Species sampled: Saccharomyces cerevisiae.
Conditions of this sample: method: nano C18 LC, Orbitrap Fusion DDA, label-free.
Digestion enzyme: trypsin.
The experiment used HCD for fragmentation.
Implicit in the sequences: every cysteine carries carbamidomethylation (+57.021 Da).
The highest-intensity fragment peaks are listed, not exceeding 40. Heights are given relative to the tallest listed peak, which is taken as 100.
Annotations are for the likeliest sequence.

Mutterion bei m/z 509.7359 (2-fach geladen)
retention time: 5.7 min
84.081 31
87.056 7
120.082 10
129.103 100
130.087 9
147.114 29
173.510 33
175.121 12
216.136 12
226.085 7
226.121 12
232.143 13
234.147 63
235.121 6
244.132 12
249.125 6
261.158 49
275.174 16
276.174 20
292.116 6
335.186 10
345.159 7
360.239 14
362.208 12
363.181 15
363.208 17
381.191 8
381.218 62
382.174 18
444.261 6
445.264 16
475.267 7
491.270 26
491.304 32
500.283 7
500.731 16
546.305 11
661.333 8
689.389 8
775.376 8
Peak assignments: y1+ at 175.121 | y2+ at 232.143 | y3+ at 360.239 | y4+ at 475.267 | y5+ at 546.305 | y6+ at 661.333 | y7+ at 775.376 | b2-H2O+ at 226.085 | precursor-H2O++ at 500.731 | imm K-NH3 at 84.081 | imm N at 87.056
Peptide: ENNDADKGR
Match probability: 90%
Competing matches: none in contention
Modified residues: none
Molecular formula: C38H63N15O18
Precursor mass error: +9.5 ppm
Share of listed intensity explained: 18%
Cleavages seen: 7 of 8
From protein: Cytochrome b-c1 complex subunit Rieske, mitochondrial (RIP1, P08067)
Residues: 45-53
Protein's organism: Saccharomyces cerevisiae
Observed mass: 1017.457 Da